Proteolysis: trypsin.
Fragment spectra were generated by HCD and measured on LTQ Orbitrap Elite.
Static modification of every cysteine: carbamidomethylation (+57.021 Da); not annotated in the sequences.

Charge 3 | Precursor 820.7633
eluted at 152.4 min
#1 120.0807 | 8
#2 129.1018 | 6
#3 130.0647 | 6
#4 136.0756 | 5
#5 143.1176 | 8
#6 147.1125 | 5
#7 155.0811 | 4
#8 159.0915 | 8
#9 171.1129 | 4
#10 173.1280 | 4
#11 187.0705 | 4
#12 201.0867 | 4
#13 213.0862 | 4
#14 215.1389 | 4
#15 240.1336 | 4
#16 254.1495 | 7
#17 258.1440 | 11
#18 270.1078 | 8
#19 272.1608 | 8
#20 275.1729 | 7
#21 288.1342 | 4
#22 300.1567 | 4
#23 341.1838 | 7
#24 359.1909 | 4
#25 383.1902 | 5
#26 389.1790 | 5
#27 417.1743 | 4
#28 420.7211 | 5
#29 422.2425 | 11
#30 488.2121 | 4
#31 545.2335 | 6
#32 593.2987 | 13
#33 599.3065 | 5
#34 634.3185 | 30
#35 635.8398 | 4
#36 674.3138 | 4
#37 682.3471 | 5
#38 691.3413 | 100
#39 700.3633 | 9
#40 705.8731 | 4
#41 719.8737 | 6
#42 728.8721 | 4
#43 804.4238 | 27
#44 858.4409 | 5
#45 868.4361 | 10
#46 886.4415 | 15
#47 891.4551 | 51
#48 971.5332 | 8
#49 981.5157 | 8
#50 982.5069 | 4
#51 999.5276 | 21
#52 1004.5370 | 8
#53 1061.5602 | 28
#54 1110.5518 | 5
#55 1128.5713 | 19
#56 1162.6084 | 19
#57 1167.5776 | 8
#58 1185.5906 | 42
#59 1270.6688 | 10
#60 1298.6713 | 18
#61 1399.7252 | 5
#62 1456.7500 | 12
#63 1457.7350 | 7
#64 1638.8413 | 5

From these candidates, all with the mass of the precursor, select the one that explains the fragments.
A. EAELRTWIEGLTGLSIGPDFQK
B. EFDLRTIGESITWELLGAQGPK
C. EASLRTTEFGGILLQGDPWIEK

EAELRTWIEGLTGLSIGPDFQK, labeled A. For the b and y ions, the match counts are 23 for A, 1 for B and 2 for C.

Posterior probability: 99%
Fragment assignments: [(120.08, "F immonium"), (129.10, "y1-H2O"), (143.12, "int. GL-CO"), (147.11, "y1"), (155.08, "int. GP"), (159.09, "W immonium"), (171.11, "int. GL"), (187.07, "int. EG"), (201.09, "b2"), (213.09, "int. PD"), (215.14, "int. LT"), (254.15, "int. GLT-H2O"), (258.14, "y2-NH3"), (270.11, "int. GPD"), (272.16, "int. GLT"), (275.17, "y2"), (288.13, "int. TW"), (300.16, "b5++"), (359.19, "int. TGLS"), (383.19, "int. IGPD"), (417.17, "int. GPDF"), (422.24, "y3"), (488.21, "int. PDFQ"), (593.30, "b10++"), (599.31, "b5"), (634.32, "y5"), (674.31, "y6-NH3"), (682.35, "b6-H2O"), (691.34, "y6"), (700.36, "b6"), (719.87, "b13-H2O++"), (728.87, "b13++"), (804.42, "y7"), (858.44, "a7"), (868.44, "b7-H2O"), (886.44, "b7"), (891.46, "y8"), (971.53, "a8"), (981.52, "b8-H2O"), (982.51, "b8-NH3"), (999.53, "b8"), (1004.54, "y9"), (1061.56, "y10"), (1110.55, "b9-H2O"), (1128.57, "b9"), (1162.61, "y11"), (1167.58, "b10-H2O"), (1185.59, "b10"), (1270.67, "a11"), (1298.67, "b11"), (1399.73, "b12"), (1456.75, "b13"), (1638.84, "b15-H2O")]